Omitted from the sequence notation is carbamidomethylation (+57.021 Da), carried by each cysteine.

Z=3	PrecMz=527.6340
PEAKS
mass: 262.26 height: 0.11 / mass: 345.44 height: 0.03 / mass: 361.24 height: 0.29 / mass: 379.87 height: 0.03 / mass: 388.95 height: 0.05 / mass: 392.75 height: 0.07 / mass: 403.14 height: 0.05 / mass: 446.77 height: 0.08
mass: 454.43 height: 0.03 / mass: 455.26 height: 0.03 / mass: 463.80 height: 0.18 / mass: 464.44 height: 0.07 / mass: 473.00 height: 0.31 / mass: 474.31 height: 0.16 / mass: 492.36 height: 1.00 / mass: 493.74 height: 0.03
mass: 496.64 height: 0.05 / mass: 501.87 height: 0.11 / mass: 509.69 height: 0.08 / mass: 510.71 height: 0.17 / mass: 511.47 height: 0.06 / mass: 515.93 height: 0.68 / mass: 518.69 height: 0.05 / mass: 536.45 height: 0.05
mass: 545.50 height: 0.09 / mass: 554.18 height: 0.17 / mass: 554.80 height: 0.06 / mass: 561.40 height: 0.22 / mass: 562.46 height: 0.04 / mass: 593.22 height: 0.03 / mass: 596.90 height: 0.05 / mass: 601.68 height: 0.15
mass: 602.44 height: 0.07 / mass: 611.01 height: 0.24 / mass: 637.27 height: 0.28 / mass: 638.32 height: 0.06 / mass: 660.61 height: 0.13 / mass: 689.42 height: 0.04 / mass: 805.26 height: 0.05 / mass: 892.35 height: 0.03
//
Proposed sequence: LTTHAIPASQSLVSR [very high]
Mods: none; Molecular formula: C68H117N21O22; Share of listed intensity explained: 50%; Bonds covered: 7 of 14; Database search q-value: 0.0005; Neutral mass: 1579.880 Da; Order taken from the database: L1-I6, P7-A8, S14-R15
Ions assigned:
y2: 262.26
y3: 361.24
y7++: 388.95
b9++: 446.77
y9-H2O++: 463.80
y9++: 473.00
y4: 474.31
b10-H2O++: 501.87
b10++: 510.71
b11-H2O++: 545.50
b11++: 554.18
y5: 561.40
y5 iso1: 562.46
b12++: 611.01
b6: 637.27
b6 iso1: 638.32
b13++: 660.61
y6: 689.42

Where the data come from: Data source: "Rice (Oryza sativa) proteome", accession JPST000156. Source organism: Oryza sativa. Sample details: material: undifferentiated cultured cells; extract: tryptic digest; fraction: IEF fraction 5. Cleaved with trypsin. Instrument: LTQ Orbitrap. Fragment masses are of low resolution, good to about 0.5 m/z.